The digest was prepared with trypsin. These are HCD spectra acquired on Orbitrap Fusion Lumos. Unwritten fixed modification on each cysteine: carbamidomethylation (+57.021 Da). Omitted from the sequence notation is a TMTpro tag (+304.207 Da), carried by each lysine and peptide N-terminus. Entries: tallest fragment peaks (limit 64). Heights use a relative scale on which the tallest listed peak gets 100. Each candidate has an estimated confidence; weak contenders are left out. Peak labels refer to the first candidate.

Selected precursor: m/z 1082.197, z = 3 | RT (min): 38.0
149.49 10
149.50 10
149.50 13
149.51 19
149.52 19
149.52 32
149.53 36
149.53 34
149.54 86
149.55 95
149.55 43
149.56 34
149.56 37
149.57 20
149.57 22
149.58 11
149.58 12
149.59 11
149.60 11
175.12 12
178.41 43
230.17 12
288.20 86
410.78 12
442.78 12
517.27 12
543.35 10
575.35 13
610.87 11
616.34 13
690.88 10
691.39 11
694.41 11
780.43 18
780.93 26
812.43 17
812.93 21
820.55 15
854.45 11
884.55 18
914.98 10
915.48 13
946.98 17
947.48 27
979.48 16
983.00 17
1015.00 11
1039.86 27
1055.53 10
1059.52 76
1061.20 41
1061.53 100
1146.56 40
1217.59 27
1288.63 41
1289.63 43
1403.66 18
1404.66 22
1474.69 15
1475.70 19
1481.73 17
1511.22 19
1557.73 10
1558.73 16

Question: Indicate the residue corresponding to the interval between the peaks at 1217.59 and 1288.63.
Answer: Gap 71.04: alanine (A), residue mass 71.04.

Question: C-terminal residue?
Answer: R (arginine).

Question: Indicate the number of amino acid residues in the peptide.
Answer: Length: 25 residues.

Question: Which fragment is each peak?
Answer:
175.12,y1 +R
288.20,y2 +L
517.27,y4 +ND
616.34,y5 +V
1059.52,y9
1146.56,y10 +S
1217.59,y11 +A
1288.63,y12 +A
1403.66,y13 +D
1474.69,y14 +A
884.55,b2 +M(ox)K
442.78,b2++
575.35,b5++ +PPA
610.87,b6++ +A
690.88,b7++ +C
812.43,b10++ +AGD
1557.73,y15-CH4SO
820.55,b2-CH4SO
691.39,b7++ M+1
812.93,b10++ M+1
1289.63,y12 M+1
1404.66,y13 M+1
1475.70,y14 M+1
1558.73,y15-CH4SO M+1

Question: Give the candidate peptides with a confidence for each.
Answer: M(ox)KPPAACAGDM(ox)ADAASPCSVVNDLR (prob. 99%)

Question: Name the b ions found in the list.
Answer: b2, b5, b6, b7 and b10.

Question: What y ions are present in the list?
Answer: y1, y2, y4, y5, y9, y10, y11, y12, y13 and y14.

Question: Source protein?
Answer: Thimet oligopeptidase (THOP1, P52888), residues 1 to 25.

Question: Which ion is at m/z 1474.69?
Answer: At m/z 1474.69 the ion is y14, which denotes the last 14 residues (ADAASPCSVVNDLR), charge 1+.